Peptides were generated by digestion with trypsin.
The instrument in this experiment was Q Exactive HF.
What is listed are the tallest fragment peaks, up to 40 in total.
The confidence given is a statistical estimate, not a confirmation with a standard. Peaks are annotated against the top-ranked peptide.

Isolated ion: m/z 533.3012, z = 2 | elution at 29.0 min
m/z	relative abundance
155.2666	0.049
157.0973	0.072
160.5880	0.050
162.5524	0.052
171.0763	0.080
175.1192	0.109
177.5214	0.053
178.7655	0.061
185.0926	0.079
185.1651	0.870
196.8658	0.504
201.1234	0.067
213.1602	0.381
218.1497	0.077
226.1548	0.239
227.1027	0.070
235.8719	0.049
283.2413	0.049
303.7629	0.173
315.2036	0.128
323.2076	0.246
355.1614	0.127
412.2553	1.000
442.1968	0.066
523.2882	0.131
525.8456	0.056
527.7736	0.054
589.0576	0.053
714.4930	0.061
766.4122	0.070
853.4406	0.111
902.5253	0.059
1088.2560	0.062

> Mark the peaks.
218.15 [y2 +KA] | 315.20 [y3 +P] | 412.26 [y4 +P] | 766.41 [y7 +PEQ] | 853.44 [y8 +S] | 213.16 [b2 +LV] | 201.12 [y2-NH3] | 523.29 [y5-NH3] | 185.17 [a2] | 157.10 [internal-SP-CO] | 185.09 [internal-SP] | 226.15 [internal-PK] | 227.10 [internal-PE] | 323.21 [internal-PPK] | 355.16 [internal-PEQ] | 442.20 [internal-SPEQ]

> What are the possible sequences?
1. LVSPEQPPKA	99%